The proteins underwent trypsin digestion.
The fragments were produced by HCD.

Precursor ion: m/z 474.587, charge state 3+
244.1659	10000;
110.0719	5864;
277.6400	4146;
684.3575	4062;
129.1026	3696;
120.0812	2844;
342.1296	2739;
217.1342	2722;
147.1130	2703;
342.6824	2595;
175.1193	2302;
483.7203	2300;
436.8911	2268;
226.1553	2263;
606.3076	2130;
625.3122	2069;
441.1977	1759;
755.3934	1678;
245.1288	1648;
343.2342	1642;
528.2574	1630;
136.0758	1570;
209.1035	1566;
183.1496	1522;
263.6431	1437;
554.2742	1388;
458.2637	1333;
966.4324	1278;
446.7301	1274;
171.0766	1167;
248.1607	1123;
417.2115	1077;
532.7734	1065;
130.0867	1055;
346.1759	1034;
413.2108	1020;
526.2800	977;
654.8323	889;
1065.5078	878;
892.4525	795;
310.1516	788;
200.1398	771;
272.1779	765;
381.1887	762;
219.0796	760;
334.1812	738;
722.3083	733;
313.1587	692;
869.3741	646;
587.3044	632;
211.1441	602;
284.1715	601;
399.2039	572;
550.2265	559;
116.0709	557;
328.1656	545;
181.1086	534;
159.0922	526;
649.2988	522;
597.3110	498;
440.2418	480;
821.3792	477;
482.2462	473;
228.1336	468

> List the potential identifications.
LPFTAHAPEDVPK
Chance of being right: 0.99
Alternative assignments: none

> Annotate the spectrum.
110.07: Imm-H
120.08: Imm-F
129.10: y1-H2O
130.09: y1-NH3
147.11: y1
181.11: internal-AH-CO
183.15: a2
209.10: internal-AH
211.14: b2
217.13: internal-PF-CO
226.16: y2-H2O
244.17: y2
245.13: internal-PF
310.15: internal-TAH
328.17: internal-PFT-H2O
334.18: b6²⁺
342.13: internal-PED
342.68: y6²⁺
343.23: y3
346.18: internal-PFT
381.19: internal-TAHA
417.21: internal-PFTA
436.89: y12³⁺
441.20: internal-PEDV
446.73: y8²⁺
458.26: y4
482.25: y9²⁺
532.77: y10²⁺
554.27: internal-PFTAH
587.30: y5
606.31: y11²⁺
625.31: internal-PFTAHA
654.83: y12²⁺
684.36: y6
755.39: y7
892.45: y8